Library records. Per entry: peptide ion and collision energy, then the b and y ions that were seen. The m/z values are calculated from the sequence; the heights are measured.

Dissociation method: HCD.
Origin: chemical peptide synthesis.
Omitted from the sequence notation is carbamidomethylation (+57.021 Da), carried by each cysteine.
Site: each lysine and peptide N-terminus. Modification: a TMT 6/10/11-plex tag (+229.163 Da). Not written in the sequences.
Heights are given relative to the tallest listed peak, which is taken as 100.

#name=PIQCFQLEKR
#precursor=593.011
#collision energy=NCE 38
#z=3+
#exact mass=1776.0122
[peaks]
[175.12 100] <y1+>;
[266.69 77] <y2++>;
[331.21 9] <y3++>;
[387.76 16] <y4++>;
[440.31 67] <b2+>;
[525.32 10] <y6++>;
[532.38 24] <y2+>;
[568.37 61] <b3+>;
[605.33 31] <y7++>;
[661.42 15] <y3+>;
[669.36 52] <y8++>;
[725.91 23] <y9++>;
[728.40 43] <b4+>;
[801.96 56] <b9++>;
[875.46 21] <b5+>;
[902.56 15] <y5+>;
[1003.52 25] <b6+>;
[1209.66 13] <y7+>;
[1337.72 14] <y8+>
//

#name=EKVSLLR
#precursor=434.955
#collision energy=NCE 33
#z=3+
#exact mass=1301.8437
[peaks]
[175.12 87] <y1+>;
[288.20 3] <y2+>;
[358.74 13] <b2++>;
[359.21 5] <b1+>;
[401.29 2] <y3+>;
[408.27 15] <b3++>;
[451.79 82] <b4++>;
[472.83 18] <y6++>;
[488.32 8] <y4+>;
[508.33 100] <b5++>;
[564.87 55] <b6++>;
[587.39 8] <y5+>;
[1015.66 1] <b5+>
//

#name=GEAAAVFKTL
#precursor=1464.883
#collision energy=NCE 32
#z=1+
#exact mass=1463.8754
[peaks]
[416.23 21] <b2+>;
[487.27 20] <b3+>;
[558.31 46] <b4+>;
[590.41 43] <y3+>;
[629.35 94] <b5+>;
[728.41 100] <b6+>;
[737.48 70] <y4+>;
[836.54 27] <y5+>;
[875.48 42] <b7+>;
[907.58 21] <y6+>;
[978.62 10] <y7+>;
[1049.66 6] <y8+>;
[1232.74 31] <b8+>;
[1333.79 9] <b9+>
//

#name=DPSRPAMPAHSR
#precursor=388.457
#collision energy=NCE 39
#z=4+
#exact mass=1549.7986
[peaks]
[175.12 35] <y1+>;
[200.11 23] <y3++>;
[235.63 2] <y4++>;
[262.15 54] <y2+>;
[284.15 9] <y5++>;
[343.20 37] <b4++>;
[345.20 98] <b1+>;
[391.72 11] <b5++>;
[399.21 58] <y3+>;
[427.24 100] <b6++>;
[442.25 4] <b2+>;
[470.25 37] <y4+>;
[492.76 39] <b7++>;
[529.28 5] <b3+>;
[541.29 10] <b8++>;
[555.29 3] <y10++>;
[567.30 33] <y5+>;
[576.81 4] <b9++>;
[603.81 2] <y11++>;
[698.34 2] <y6+>;
[769.38 2] <y7+>;
[782.44 2] <b5+>;
[853.47 2] <b6+>;
[866.43 2] <y8+>
//